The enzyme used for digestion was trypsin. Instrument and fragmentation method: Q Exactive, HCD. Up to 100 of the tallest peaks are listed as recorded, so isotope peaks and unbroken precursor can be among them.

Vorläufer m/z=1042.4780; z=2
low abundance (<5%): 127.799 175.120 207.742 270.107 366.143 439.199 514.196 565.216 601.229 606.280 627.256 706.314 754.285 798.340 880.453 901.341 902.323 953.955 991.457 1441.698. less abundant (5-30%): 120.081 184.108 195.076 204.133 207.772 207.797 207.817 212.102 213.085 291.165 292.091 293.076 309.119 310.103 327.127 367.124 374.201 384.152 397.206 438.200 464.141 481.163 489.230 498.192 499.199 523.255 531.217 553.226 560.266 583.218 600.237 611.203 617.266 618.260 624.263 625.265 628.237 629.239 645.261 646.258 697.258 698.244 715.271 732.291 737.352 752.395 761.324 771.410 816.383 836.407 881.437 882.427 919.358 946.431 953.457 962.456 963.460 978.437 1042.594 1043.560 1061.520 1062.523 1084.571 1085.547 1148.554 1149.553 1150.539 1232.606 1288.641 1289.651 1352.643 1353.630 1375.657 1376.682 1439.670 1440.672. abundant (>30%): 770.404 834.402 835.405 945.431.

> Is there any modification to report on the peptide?
Reportable modification: yes; oxidation on M17.

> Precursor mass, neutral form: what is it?
Neutral mass: 2082.941 Da; formula: (m/z − 1.00728) × 2.

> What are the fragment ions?
y_2 +GK 204.133, y_3 +S 291.165, y_4 +M[Oxidation] 438.200, y_5 +D 553.226, y_6 +A 624.263, y_7 +L 737.352, y_8 +P 834.402, y_9 +Q 962.456, y_10 +V 1061.520, y_11 +S 1148.554, y_13 +GF 1352.643, y_14 +S 1439.670, b_2 +NP 212.102, b_3 +D 327.127, b_4 +G 384.152, b_5 +N 498.192, b_6 +F 645.261, b_7 +S 732.291, y_4-CH4SO 374.201, y_5-CH4SO 489.230, y_6-CH4SO 560.266, y_8-CH4SO 770.404, y_8-H2O 816.383, y_9-NH3 945.431, y_13-CH4SO 1288.641, b_2-NH3 195.076, b_3-H2O 309.119, b_3-NH3 310.103, b_4-H2O 366.143, b_4-NH3 367.124, b_5-NH3 481.163, b_6-H2O 627.256, b_6-NH3 628.237, b_7-NH3 715.271, b_9-NH3 919.358, a_2 184.108, a_6 617.266, internal PD 213.085, internal PDG 270.107, internal PLAD 397.206, internal FSGF 439.199, internal PDGNF 531.217, imm F 120.081, b_5 iso1 499.199, y_6 iso1 625.265, b_6-NH3 iso1 629.239, b_6 iso1 646.258, y_8-CH4SO iso1 771.410, y_8 iso1 835.405, y_8 iso2 836.407, y_9-NH3 iso1 946.431, y_9 iso1 963.460, y_10 iso1 1062.523, y_11 iso1 1149.553, y_13-CH4SO iso1 1289.651, y_14 iso1 1440.672

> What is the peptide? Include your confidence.
NPDGNFSGFSVQPLADM[Oxidation]SGK (confident, 99%)

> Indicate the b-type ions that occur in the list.
b2, b3, b4, b5, b6 and b7.